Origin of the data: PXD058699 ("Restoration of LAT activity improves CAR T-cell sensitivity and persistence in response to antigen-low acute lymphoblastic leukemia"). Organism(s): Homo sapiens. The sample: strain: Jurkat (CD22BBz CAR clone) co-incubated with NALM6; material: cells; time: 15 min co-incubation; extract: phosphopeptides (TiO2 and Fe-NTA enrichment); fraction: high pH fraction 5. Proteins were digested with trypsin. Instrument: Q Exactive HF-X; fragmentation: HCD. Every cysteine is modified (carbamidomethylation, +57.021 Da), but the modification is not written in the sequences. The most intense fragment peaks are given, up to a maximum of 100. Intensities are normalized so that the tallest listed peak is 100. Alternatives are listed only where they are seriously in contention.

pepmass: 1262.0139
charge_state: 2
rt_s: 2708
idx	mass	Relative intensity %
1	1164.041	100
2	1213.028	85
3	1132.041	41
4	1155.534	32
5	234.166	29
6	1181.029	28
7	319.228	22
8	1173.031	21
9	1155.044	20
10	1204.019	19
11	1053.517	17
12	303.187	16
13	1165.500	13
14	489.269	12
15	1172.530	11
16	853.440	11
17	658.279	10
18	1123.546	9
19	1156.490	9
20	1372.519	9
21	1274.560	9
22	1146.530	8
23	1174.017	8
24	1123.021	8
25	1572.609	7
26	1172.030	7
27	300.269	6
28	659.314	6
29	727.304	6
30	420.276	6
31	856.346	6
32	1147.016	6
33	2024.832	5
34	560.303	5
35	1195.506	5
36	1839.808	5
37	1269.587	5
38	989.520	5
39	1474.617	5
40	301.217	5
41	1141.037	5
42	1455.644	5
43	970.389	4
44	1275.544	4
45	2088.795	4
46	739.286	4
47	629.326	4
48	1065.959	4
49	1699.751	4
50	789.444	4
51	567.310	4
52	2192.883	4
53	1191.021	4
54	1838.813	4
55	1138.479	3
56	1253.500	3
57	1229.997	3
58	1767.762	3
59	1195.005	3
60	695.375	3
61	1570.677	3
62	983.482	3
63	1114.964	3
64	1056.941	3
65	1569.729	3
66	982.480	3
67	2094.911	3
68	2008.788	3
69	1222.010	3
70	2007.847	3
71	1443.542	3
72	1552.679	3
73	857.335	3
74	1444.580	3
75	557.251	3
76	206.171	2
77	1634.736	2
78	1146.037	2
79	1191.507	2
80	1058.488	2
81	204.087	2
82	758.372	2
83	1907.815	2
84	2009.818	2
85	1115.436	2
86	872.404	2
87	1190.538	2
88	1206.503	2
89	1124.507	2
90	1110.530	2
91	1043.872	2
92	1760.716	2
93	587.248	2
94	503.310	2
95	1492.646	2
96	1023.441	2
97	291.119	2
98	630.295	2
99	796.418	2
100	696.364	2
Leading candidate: R(+6)AS(ph)WAS(ph)ENGETDAEGTQM(ox)TPAK(+4) (firm)
Modifications: a heavy SILAC label on R1, phosphorylation on S3, phosphorylation on S6, oxidation on M18 and a SILAC label on K22 | Elemental formula: C89[13C]6H147[2H]4N29O45P2S | Theoretical neutral mass: 2522.0067 Da | Explained intensity: 39% | Cleavages seen: 13 of 21 | Species: Homo sapiens | Neutral mass: 2522.013 Da | Order taken from the database: R1-A2, S3-W4, S6-N8, G9-E10, T11-D12, P20-K22
Annotated peaks: {"a2": 206.171, "b2": 234.166, "y3-H2O": 301.217, "b3-H3PO4": 303.187, "y3": 319.228, "y4": 420.276, "b4-H3PO4": 489.269, "y5-CH4SO": 503.310, "b5-H3PO4": 560.303, "y5": 567.310, "b4": 587.248, "b5": 658.279, "y6": 695.375, "b6-H3PO4": 727.304, "y8-CH4SO": 789.444, "y7": 796.418, "y8": 853.440, "b7-H3PO4": 856.346, "b8-H3PO4": 970.389, "y9": 982.480, "y9 13C": 983.482, "y10-CH4SO": 989.520, "b18-NH3 2+": 1043.872, "y10": 1053.517, "p-H3PO4 2+": 1213.028, "p-NH3 2+": 1253.500, "y12": 1269.587, "b12-H3PO4": 1372.519, "y14": 1455.644, "y15-NH3": 1552.679, "b14-H3PO4": 1572.609, "y16-CH4SO": 1634.736, "y17-H3PO4": 1767.762, "y18-H3PO4": 1838.813, "y18-H3PO4 13C": 1839.808}